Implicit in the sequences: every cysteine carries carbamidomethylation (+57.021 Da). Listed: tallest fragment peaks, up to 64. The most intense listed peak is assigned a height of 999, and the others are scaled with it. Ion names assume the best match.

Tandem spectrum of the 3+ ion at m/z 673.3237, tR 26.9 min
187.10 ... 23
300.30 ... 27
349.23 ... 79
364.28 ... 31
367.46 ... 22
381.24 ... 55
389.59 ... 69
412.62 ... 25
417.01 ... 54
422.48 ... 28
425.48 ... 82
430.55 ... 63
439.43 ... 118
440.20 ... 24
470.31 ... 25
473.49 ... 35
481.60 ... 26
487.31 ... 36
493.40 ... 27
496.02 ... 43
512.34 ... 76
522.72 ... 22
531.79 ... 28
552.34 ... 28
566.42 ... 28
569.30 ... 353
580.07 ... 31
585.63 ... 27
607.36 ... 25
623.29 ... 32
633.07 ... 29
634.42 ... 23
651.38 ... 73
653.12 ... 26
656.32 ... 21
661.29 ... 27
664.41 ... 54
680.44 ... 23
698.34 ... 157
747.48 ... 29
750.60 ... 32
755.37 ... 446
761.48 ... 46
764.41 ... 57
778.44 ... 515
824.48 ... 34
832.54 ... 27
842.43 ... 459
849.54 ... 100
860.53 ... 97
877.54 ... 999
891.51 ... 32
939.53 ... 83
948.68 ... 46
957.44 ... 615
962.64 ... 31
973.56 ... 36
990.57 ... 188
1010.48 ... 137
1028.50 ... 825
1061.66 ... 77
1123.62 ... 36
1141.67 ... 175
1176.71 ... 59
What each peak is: 349.23 is y3 | 512.34 is y4 | 569.30 is y5 | 698.34 is y6 | 755.37 is y7 | 842.43 is y8 | 957.44 is y9 | 1028.50 is y10 | 1141.67 is y11 | 364.28 is b3 | 493.40 is b4 | 607.36 is b5 | 664.41 is b6 | 778.44 is b7 | 877.54 is b8 | 439.43 is b8^2 | 990.57 is b9 | 496.02 is b9^2 | 1061.66 is b10 | 1176.71 is b11 | 552.34 is y5-NH3 | 680.44 is y6-H2O | 824.48 is y8-H2O | 939.53 is y9-H2O | 1010.48 is y10-H2O | 761.48 is b7-NH3 | 860.53 is b8-NH3 | 973.56 is b9-NH3 | 849.54 is a8
Candidates: {"LIHENGNVLADSGEGYSSR": "99%"}
Chemical formula: C84H132N26O32
Matched intensity: 83%
Backbone bonds with an ion: 14 of 18
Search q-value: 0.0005
Observed mass: 2016.949 Da
Order not fixed by the main ion series: L1-H3, S17-R19

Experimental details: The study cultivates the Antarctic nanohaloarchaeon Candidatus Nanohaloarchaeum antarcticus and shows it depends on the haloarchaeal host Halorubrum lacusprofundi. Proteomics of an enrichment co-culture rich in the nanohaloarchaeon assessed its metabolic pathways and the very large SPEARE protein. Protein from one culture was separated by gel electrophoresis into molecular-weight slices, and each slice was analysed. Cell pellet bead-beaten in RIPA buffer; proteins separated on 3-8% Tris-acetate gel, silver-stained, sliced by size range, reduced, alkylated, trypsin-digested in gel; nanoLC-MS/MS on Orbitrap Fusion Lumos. Sample conditions: run type: fraction series; organism: Candidatus Nanohaloarchaeum antarcticus with Halorubrum lacusprofundi (enrichment co-culture); material: cells (whole cell protein extract); extract: SDS-PAGE gel slice, in-gel trypsin digest; fraction: gel slice 175-315 kDa. Cleaved with trypsin. Instrument of acquisition: Orbitrap Fusion Lumos. Fragment tolerance: 0.5 m/z.